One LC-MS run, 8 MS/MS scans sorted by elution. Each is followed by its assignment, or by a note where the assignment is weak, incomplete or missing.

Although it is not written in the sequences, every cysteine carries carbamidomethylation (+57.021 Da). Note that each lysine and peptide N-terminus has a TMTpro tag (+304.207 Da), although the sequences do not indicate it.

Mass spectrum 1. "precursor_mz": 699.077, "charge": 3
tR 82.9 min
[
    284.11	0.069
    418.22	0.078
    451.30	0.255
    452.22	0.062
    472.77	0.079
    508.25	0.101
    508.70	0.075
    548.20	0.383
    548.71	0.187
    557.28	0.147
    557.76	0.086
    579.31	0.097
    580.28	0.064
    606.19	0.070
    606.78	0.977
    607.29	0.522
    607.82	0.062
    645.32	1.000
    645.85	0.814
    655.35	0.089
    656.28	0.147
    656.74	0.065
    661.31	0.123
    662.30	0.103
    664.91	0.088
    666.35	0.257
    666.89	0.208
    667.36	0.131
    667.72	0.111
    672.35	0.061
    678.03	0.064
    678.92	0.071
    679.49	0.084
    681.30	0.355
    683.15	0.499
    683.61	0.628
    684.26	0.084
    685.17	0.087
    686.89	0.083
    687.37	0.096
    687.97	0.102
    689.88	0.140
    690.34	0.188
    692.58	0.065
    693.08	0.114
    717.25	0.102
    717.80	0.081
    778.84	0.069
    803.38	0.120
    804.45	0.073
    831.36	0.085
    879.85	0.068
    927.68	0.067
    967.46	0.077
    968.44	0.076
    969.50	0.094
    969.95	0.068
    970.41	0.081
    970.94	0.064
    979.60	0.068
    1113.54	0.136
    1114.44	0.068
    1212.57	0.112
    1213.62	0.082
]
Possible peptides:
1. EVLQGLAYLHSQK with an M+1 precursor 0.55
2. LEDKSSTAFGK 0.10
Peak annotations for the first candidate: 666.35 = y3, 451.30 = y1, 661.31 = y9++, 803.38 = y4, 693.08 = parent-H2O+++, 508.25 = b7++, 579.31 = y2, 831.36 = b5, 472.77 = b6++, 804.45 = y4 isotope, 452.22 = y1 isotope

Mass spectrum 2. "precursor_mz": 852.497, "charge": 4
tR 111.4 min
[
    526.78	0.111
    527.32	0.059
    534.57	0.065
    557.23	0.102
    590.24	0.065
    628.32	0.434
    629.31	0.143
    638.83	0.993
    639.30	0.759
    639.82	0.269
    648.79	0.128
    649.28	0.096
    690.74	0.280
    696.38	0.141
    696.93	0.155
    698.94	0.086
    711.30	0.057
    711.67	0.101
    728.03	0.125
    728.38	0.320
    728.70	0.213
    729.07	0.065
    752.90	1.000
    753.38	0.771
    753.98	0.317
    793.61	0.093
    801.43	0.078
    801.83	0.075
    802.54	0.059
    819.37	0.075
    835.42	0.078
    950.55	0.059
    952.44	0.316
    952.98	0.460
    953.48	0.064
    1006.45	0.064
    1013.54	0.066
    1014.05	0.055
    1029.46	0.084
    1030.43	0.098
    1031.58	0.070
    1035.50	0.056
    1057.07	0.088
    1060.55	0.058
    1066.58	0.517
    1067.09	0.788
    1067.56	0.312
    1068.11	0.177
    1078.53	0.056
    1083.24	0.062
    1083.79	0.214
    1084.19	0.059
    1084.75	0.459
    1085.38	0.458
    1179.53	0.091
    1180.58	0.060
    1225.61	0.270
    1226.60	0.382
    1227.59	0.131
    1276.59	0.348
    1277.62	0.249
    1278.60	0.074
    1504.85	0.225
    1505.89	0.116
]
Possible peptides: no reliable match

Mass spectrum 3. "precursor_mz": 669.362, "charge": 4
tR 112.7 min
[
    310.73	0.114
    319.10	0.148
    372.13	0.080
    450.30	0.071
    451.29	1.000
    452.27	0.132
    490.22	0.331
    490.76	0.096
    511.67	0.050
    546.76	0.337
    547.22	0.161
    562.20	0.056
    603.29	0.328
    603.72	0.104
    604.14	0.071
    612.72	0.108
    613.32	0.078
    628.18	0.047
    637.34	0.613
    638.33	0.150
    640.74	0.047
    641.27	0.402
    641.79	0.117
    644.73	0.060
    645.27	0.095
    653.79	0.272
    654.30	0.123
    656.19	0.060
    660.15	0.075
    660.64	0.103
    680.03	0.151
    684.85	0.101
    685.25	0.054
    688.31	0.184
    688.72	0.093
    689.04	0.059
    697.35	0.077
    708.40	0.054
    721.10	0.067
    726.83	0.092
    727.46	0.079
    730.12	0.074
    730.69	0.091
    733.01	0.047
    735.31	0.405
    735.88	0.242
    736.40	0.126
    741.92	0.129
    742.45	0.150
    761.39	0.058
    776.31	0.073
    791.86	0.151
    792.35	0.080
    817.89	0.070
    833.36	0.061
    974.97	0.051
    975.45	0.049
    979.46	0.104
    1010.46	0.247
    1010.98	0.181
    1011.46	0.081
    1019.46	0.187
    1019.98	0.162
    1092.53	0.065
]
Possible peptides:
1. INTQW(diox)LLTSGTTEANAWK 0.85
Peak annotations: 451.29 = y1, 637.34 = y2, 735.31 = y11++, 641.27 = y9++, 546.76 = b6++, 490.22 = b5++, 1019.46 = b16++, 791.86 = y12++, 638.33 = y2 isotope, 452.27 = y1 isotope, 979.46 = b5, 684.85 = y10++, 697.35 = b9++, 1092.53 = b6, 761.39 = b4, 708.40 = y3, 974.97 = b15-H2O++

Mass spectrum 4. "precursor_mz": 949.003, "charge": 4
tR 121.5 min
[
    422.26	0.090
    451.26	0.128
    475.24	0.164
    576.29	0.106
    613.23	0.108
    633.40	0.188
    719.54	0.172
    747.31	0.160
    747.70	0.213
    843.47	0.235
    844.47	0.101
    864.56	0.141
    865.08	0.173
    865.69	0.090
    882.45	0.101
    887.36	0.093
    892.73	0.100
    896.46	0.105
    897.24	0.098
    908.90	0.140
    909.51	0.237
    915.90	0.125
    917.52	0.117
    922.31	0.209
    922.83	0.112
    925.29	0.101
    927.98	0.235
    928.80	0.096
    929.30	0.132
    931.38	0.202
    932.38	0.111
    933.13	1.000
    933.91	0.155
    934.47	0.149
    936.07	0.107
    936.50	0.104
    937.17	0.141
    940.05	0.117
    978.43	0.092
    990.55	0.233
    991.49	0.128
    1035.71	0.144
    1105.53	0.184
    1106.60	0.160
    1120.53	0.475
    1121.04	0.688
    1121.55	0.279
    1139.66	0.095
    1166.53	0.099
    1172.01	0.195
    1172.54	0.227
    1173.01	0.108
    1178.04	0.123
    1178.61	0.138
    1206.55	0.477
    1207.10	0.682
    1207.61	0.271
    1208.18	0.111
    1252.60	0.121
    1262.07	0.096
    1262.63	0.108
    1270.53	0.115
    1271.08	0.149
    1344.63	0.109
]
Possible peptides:
1. AVTGPLFDFQGDPAQQGGTLILGPGNNIHFIHR with an M+1 precursor 0.80
2. AVTGPLFDFQGDPAQQGGTLILGPGN(deam)NIHFIHR 0.10
Peak annotations for the first candidate: 1121.04 = y21++, 1207.10 = y23++, 843.47 = b6, 990.55 = b7, 633.40 = b4, 1105.53 = b8, 475.24 = b2, 1106.60 = b8 isotope, 1271.08 = y24++, 1178.61 = y22++, 991.49 = b7 isotope, 1252.60 = b9, 1344.63 = y25++, 576.29 = b3, 936.50 = y7, 844.47 = b6 isotope

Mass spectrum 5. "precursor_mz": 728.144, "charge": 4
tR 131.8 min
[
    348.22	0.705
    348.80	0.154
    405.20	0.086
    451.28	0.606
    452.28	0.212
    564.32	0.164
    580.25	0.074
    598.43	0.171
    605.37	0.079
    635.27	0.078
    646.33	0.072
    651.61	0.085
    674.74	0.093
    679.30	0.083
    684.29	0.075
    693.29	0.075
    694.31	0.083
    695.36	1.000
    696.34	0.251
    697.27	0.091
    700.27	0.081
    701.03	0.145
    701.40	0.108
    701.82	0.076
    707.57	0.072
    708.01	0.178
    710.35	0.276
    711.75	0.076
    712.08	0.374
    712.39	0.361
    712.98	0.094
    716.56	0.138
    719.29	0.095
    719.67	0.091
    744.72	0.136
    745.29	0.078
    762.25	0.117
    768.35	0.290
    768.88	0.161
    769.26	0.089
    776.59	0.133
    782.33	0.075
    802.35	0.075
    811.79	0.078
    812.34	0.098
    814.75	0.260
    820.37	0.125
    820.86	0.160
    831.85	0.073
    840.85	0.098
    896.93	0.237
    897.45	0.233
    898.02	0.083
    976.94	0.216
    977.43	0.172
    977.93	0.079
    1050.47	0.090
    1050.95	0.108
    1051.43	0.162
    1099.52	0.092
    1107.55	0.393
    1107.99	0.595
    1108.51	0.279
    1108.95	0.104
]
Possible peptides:
1. LLDVLSGHEGPISGLCFNPM(ox)K with an M+1 precursor 0.99
Peak annotations: 695.36 = y3, 348.22 = y3++, 451.28 = y1, 1107.99 = b18++, 712.08 = b11++, 768.35 = b12++, 696.34 = y3 isotope, 896.93 = b15++, 976.94 = b16++, 452.28 = y1 isotope, 598.43 = y2, 820.86 = y12++, 1050.95 = b17++, 745.29 = b4, 580.25 = y2-H2O, 646.33 = b3

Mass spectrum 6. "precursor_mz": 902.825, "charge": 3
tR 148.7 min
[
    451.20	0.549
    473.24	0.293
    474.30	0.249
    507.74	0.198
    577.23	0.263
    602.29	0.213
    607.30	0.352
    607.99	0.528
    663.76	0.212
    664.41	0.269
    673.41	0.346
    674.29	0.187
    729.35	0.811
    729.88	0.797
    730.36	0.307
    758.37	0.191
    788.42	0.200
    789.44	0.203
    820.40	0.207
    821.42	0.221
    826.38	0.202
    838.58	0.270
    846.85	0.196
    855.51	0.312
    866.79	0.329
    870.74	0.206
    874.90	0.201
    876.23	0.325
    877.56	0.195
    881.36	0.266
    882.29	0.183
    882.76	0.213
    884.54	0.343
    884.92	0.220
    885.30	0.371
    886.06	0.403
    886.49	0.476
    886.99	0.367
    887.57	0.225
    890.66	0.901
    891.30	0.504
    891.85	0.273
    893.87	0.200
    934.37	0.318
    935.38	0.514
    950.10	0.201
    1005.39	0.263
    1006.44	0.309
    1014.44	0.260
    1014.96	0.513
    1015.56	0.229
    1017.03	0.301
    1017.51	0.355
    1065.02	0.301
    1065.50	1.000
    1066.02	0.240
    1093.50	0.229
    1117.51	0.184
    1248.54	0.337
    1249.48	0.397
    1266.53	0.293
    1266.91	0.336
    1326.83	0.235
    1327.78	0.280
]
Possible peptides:
1. ELQLILQALGTSQANM(ox)AEGQLR with an M+2 precursor 0.85
Peak annotations: 886.49 = b14++, 673.41 = y6, 934.37 = y8, 1017.03 = b16++, 473.24 = y4, 1005.39 = y9, 1326.83 = b9, 602.29 = y5, 820.40 = y7, 788.42 = b4, 674.29 = y6 isotope

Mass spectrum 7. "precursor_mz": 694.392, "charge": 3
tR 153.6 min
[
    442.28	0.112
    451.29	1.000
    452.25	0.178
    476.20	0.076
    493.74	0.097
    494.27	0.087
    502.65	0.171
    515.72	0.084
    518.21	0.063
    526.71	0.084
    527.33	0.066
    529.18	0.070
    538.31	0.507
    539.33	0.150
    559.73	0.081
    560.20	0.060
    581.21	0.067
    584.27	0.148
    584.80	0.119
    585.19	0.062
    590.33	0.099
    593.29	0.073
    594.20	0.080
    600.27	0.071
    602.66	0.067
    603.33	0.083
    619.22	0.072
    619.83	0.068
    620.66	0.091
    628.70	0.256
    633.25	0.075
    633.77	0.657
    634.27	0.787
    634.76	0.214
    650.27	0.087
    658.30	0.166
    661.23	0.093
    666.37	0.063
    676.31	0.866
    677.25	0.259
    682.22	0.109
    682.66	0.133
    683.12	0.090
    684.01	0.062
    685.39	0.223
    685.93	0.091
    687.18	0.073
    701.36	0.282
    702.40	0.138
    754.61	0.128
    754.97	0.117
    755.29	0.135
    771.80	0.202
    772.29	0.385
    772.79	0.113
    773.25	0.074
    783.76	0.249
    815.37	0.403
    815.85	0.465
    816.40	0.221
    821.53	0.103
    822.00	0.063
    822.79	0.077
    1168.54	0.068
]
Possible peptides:
1. VADYWLDVLYSK with an M+1 precursor 0.70
Peak annotations: 451.29 = y1, 634.27 = b8++, 538.31 = y2, 815.85 = b11++, 772.29 = b10++, 701.36 = y3, 452.25 = y1 isotope, 539.33 = y2 isotope, 584.27 = b7++, 702.40 = y3 isotope, 590.33 = b3, 526.71 = b6++

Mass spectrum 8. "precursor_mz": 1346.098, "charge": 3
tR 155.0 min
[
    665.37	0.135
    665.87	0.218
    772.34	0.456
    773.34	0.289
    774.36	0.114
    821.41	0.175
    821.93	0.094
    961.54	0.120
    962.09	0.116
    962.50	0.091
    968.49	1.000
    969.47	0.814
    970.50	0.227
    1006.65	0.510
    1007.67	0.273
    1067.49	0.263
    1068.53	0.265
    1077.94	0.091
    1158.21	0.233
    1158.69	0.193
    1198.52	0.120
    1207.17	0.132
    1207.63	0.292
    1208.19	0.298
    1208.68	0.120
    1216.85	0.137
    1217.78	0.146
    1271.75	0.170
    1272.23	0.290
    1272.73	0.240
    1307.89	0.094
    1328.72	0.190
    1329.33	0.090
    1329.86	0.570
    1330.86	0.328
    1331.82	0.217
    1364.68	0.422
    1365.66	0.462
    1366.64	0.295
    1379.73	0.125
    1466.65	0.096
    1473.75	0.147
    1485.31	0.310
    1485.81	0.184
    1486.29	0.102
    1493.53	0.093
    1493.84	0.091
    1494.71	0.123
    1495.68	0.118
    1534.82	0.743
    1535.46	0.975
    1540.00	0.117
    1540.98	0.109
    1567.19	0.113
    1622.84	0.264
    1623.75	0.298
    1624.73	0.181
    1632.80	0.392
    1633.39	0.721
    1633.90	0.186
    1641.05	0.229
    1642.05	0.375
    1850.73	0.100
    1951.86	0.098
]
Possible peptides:
1. KLGVPLLPLTPAIYTGAVEEPAEVPVPEQGWR with an M+1 precursor 0.90
Peak annotations: 968.49 = y8, 1534.82 = b24++, 1329.86 = b7, 1006.65 = b4, 772.34 = y6, 1364.68 = y12, 1632.80 = b26++, 1330.86 = b7 isotope, 1485.31 = b23++, 1207.63 = b18++, 1272.23 = b19++, 773.34 = y6 isotope, 1007.67 = b4 isotope, 1622.84 = y14, 1067.49 = y9, 1158.21 = b17++, 1641.05 = b10, 1216.85 = b6, 665.37 = b7++, 1198.52 = y22++ or b18-H2O++, 961.54 = b13++, 1540.00 = b9, 1540.98 = b9 isotope, 1466.65 = y27++, 1493.84 = y13

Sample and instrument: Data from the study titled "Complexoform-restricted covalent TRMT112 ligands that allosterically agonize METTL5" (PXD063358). Organism: Homo sapiens. The sample: strain: Ramos; material: cells; extract: streptavidin enrichment of probe-labelled proteins (protein-directed ABPP); method: TMT multiplex, MS3, Orbitrap; multiplexed conditions: DMSO or competitors FWG-1A, FWG-1B, FWG-2A, FWG-2B (50 µM, 3 h) followed by alkyne probes FWG-3A, FWG-3B, FWG-4A, FWG-4B (10 µM, 1 h); fraction: 10. enzyme=trypsin. Ions fragmented via CID. Expect fragment mass errors of up to 0.5 m/z.